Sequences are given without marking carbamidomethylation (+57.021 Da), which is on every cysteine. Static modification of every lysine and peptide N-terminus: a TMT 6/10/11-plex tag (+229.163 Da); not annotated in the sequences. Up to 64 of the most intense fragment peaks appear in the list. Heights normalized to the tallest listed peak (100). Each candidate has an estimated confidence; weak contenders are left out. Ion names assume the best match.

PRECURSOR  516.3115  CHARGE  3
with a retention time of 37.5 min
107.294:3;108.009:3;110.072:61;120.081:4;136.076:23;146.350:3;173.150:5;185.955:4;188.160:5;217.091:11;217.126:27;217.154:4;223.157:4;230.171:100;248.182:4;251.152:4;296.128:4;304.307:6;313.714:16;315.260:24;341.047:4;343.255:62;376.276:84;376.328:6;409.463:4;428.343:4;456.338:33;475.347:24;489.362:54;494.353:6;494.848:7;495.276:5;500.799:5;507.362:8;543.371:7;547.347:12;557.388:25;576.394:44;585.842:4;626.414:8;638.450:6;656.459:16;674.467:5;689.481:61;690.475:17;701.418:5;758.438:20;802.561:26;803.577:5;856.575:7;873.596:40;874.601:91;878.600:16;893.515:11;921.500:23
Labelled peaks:
* 376.276 = y1 +K
* 489.362 = y2 +L
* 626.414 = y3 +H
* 313.714 = y3++
* 500.799 = y7++
* 585.842 = y9++ +IG
* 547.347 = b3 +FIG
* 701.418 = b5 +PG
* 758.438 = b6 +G
* 921.500 = b7 +Y
* 110.072 = immonium H
* 120.081 = immonium F
* 136.076 = immonium Y
* 230.171 = cleaved tag
Candidate peptides: {"FIGPGGYHLK": "99%"}
Calculated monoisotopic mass: 1545.9073 Da
Matched intensity: 39%
Bonds covered: 7 of 9
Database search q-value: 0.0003
Source protein: Polyribonucleotide nucleotidyltransferase 1, mitochondrial (Pnpt1, G3V6G7)
Position in protein: 620-629
Observed mass: 1545.913 Da

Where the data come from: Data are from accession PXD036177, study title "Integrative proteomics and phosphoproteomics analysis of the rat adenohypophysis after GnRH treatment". Organism(s): Rattus norvegicus. Conditions of this sample: material: adenohypophysis; multiplexed conditions: negative control and GnRH (gonadorelin) treated. Proteins were proteolysed with trypsin. Spectra from Q Exactive HF, fragmentation method HCD.